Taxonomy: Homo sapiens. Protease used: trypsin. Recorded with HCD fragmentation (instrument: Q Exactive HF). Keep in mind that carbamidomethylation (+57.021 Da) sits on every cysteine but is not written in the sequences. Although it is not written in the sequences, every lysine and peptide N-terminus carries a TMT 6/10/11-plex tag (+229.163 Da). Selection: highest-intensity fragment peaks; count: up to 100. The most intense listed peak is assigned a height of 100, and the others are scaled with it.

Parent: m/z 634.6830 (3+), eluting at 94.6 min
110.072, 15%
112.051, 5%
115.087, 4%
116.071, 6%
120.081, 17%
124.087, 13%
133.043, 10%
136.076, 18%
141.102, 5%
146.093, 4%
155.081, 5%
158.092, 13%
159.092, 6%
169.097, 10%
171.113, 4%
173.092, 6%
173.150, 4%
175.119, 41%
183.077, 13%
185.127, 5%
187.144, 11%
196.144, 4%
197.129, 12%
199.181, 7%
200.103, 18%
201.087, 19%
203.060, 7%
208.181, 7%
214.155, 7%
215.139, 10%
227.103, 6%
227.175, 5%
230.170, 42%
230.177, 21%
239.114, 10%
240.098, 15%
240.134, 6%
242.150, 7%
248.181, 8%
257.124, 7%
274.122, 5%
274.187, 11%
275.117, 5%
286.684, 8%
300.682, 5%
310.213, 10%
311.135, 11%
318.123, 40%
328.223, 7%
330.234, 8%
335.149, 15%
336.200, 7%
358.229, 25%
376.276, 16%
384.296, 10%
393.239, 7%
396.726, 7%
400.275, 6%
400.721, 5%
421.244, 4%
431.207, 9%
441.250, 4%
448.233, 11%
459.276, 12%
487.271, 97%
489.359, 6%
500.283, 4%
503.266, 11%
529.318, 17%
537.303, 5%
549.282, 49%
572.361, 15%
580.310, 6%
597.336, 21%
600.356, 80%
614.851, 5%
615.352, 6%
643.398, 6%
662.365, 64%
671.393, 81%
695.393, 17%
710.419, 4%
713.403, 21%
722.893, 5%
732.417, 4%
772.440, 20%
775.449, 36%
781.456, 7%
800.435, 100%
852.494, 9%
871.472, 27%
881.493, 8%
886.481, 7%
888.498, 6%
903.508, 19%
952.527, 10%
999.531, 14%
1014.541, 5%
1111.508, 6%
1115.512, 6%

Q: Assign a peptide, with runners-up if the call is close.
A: QEIAEAQQLITICR
Assignment confidence: 99%
Other possibilities: -

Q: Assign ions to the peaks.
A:
- Imm-C(cam), 133.043
- y1-NH3, 158.092
- AE-CO internal, 173.092
- y1, 175.119
- AE-H2O internal, 183.077
- IA internal, 185.127
- IT-CO internal, 187.144
- IT-H2O internal, 197.129
- LI-CO internal, 199.181
- AQ internal, 200.103
- AE internal, 201.087
- QL-CO internal, 214.155
- IT internal, 215.139
- LI internal, 227.175
- tag ion, 230.170
- QL internal, 242.150
- QQ internal, 257.124
- IC internal, 274.122
- LIT-H2O internal, 310.213
- y2-NH3, 318.123
- LIT internal, 328.223
- a1, 330.234
- y2, 335.149
- b1, 358.229
- y3-NH3, 431.207
- y3, 448.233
- a2, 459.276
- b2, 487.271
- y4, 549.282
- a3, 572.361
- b3, 600.356
- a4, 643.398
- y5, 662.365
- b4, 671.393
- a5, 772.440
- y6, 775.449
- b5, 800.435
- b6, 871.472
- y7-NH3, 886.481
- y7, 903.508
- b7, 999.531
- y8-NH3, 1014.541

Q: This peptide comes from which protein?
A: Coatomer subunit alpha (COPA, P53621), residues 1045 to 1058.

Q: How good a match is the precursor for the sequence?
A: The m/z should be 634.6821 in theory, so the error is +1.5 ppm.

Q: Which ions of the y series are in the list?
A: y1, y2, y3, y4, y5, y6 and y7.

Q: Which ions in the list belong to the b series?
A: b1, b2, b3, b4, b5, b6 and b7.